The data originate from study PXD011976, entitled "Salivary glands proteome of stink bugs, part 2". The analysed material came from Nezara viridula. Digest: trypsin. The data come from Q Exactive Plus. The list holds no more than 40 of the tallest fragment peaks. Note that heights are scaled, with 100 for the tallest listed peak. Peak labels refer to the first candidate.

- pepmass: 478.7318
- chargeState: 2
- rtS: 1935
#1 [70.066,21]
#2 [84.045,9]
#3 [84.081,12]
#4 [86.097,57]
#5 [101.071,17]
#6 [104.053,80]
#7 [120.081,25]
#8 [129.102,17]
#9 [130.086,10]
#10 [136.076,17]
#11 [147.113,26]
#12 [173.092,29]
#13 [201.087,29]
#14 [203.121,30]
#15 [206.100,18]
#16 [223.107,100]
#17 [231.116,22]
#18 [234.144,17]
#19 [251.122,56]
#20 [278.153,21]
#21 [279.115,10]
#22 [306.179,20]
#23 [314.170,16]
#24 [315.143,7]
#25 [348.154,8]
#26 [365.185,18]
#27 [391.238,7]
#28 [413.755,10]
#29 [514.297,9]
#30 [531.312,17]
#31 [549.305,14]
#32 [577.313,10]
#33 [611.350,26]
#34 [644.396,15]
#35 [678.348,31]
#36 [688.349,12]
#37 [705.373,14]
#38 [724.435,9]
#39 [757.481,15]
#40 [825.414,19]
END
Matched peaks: 84.045 -> Imm-E-H2O; 84.081 -> Imm-K-NH3; 86.097 -> Imm-L/I; 104.053 -> Imm-M; 120.081 -> Imm-F; 129.102 -> y1-H2O; 130.086 -> y1-NH3; 147.113 -> y1; 234.144 -> y2; 251.122 -> a2; 279.115 -> b2; 348.154 -> y3-NH3; 365.185 -> y3; 549.305 -> y5; 678.348 -> y6; 825.414 -> y7
First choice: MFEALMSK
Confidence: 99%
Next best: none found
Cleavages seen: 6 of 7; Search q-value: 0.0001; Protein match: acylaminoacyl-peptidase (NEZAVI_LOCUS8065, A0A9P0MMM0); Location: 630-637; Species: Nezara viridula; Neutral mass: 955.449 Da; Residues whose order the peaks leave open: A4-L5
Further peaks fit a co-eluting peptide: AELLAAIEK, 2+, precursor 479.28. Ions: 201.087 -> b2; 314.170 -> b3; 531.312 -> y5; 644.396 -> y6; 757.481 -> y7